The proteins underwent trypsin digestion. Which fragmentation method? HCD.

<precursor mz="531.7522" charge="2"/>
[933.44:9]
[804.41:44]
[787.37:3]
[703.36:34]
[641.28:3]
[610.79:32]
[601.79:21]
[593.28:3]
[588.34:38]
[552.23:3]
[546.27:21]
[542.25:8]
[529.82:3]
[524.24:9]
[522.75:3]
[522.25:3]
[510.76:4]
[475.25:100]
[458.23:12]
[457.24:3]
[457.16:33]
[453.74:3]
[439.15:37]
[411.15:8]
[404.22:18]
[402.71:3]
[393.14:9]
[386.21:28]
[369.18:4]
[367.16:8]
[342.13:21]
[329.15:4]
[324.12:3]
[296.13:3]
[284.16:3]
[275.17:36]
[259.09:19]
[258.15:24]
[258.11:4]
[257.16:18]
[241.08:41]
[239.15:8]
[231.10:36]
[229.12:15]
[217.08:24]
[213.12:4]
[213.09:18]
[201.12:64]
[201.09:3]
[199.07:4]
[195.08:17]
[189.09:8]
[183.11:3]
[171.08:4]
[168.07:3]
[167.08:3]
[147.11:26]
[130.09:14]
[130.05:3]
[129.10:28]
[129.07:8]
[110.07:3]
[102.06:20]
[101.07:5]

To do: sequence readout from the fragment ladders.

Precursor m/z 531.7522 at 2+ works out to 1061.490 Da neutral mass.

The y series is read from the C-terminus and starts from water plus a proton (19.018):
y1 147.11: +128.09 = K
y2 275.17: +128.06 = Q
y3 404.22: +129.05 = E
y4 475.25: +71.03 = A
y5 588.34: +113.09 = L/I
y6 703.36: +115.02 = D
y7 804.41: +101.05 = T
Step from the final y ion to the whole peptide (MH+): 258.09 = a gap consistent with E + E

So far the sequence reads <258.09>TDLAEQK, with masses in place of the unread parts. Mass does not tell L from I, so L stands for either.

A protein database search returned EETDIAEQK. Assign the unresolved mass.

- EE: calculated 258.085, observed 258.09
The whole peptide comes to 1061.488 Da, against 1061.490 measured.

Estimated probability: 99%
Fragment ions: 147.11 y1 | 275.17 y2 | 404.22 y3 | 475.25 y4 | 588.34 y5 | 703.36 y6 | 804.41 y7 | 402.71 y7^2 | 259.09 b2 | 129.10 y1-18 | 130.09 y1-17 | 257.16 y2-18 | 258.15 y2-17 | 386.21 y3-18 | 457.24 y4-18 | 458.23 y4-17 | 241.08 b2-18 | 342.13 b3-18 | 457.16 b4-18 | 641.28 b6-18 | 102.06 a1 | 231.10 a2 | 522.75 p-18^2 | 189.09 internal-TD-28 | 199.07 internal-TD-18 | 201.09 internal-AE | 201.12 internal-DI-28 | 217.08 internal-TD | 229.12 internal-DI | 258.11 internal-EQ | 329.15 internal-AEQ | 101.07 Q immonium